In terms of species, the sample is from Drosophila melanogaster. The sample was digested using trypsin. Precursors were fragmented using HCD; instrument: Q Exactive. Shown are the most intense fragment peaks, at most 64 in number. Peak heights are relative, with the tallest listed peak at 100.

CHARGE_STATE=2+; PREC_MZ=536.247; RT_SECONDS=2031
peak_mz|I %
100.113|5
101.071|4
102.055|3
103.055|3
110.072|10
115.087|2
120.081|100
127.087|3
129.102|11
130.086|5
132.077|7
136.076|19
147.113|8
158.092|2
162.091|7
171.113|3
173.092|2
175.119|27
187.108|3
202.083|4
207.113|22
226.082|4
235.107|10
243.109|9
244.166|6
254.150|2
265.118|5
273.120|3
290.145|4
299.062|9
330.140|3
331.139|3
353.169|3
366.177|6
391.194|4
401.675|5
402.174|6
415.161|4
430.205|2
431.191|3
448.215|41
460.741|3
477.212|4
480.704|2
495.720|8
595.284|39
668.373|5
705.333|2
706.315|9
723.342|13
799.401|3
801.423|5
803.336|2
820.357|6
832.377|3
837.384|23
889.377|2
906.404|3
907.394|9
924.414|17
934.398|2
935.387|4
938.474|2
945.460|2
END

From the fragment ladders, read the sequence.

The neutral mass calculated from the precursor m/z 536.247 and charge 2+ is 1070.479 Da.

Series: y; read from: C-terminus; start: water plus a proton (19.018):
y1 175.119: +156.101 = R
y2 290.145: +115.026 = D
y3 391.194: +101.049 = T
y4 448.215: +57.021 = G
y5 595.284: +147.069 = F
y6 723.342: +128.058 = Q
y7 837.384: +114.042 = N
y8 924.414: +87.030 = S
Gap between the last y ion and the whole peptide (MH+): 147.07 = F

With a proton (1.007) as the starting point, the b ladder from the N-terminus reads:
b2 235.107: +234.100 = possibly A + Y, or F + S, or H + P (order not shown)
b4 477.212: +242.105 = possibly N + Q (order not shown)

Match = FSNQFGTDR, mass (calc.) = 1070.478 Da.

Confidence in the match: 0.99
Fragment matches: 101.071 imm(Q) | 120.081 imm(F) | 158.092 y1-NH3+ | 175.119 y1+ | 202.083 internal SN | 207.113 a2+ | 235.107 b2+ | 243.109 internal NQ | 273.120 y2-NH3+ | 290.145 y2+ | 330.140 internal SNQ | 331.139 b3-H2O+ | 353.169 y6-H2O++ | 391.194 y3+ | 430.205 y4-H2O+ | 431.191 y4-NH3+ | 448.215 y4+ | 477.212 b4+ | 595.284 y5+ | 705.333 y6-H2O+ | 706.315 y6-NH3+ | 723.342 y6+ | 820.357 y7-NH3+ | 837.384 y7+ | 906.404 y8-H2O+ | 907.394 y8-NH3+ | 924.414 y8+